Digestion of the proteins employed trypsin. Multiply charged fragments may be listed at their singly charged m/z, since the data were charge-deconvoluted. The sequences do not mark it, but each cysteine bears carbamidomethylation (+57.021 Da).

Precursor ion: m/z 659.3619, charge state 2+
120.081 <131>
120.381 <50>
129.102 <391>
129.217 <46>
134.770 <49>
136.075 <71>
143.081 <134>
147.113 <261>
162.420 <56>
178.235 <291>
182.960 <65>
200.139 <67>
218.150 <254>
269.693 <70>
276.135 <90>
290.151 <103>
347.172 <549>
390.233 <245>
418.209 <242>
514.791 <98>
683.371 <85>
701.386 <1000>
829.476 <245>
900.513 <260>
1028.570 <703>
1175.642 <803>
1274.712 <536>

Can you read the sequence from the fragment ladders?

The precursor ion at m/z 659.3619 carries charge 2+, so its neutral mass is 1316.709 Da.

y ladder, starting at 19.018 for water plus a proton, read from the C-terminus:
y1 147.113: +128.095 = K
y2 218.150: +71.037 = A
y4 390.233: +172.083 = maybe A + T; order not shown
y 701.386: +311.153 = an open gap
y 829.476: +128.090 = K
y 900.513: +71.037 = A
y 1028.570: +128.057 = maybe Q, or A + G; order not shown
y 1175.642: +147.072 = F
From the final y ion to the whole peptide (MH+): 142.07 = maybe A + A

From a start of one proton (1.007), the b ions read from the N-terminal end:
b 143.081: +142.074 = maybe A + A
b 290.151: +147.070 = F
b 347.172: +57.021 = G
b 418.209: +71.037 = A

Result: <142.074>FGAAK<311.153><172.083>AK, incomplete where a mass is shown.

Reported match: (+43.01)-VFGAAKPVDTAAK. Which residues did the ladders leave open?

The gap of 142.074 is (+43.01)-V, calculated 142.074.
The gap of 311.153 is PVD, calculated 311.148.
The gap of 172.083 is TA, calculated 172.085.
Calculated mass 1316.709 Da; observed 1316.709 Da.

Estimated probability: 0.90
Fragment matches: 147.113: y1; 218.150: y2; 390.233: y4; 701.386: y7; 829.476: y8; 900.513: y9; 1028.570: y11; 514.791: y11++; 1175.642: y12; 143.081: b1; 290.151: b2; 347.172: b3; 418.209: b4; 129.102: y1-H2O; 200.139: y2-H2O; 683.371: y7-H2O; 276.135: internal FGA; 120.081: Imm-F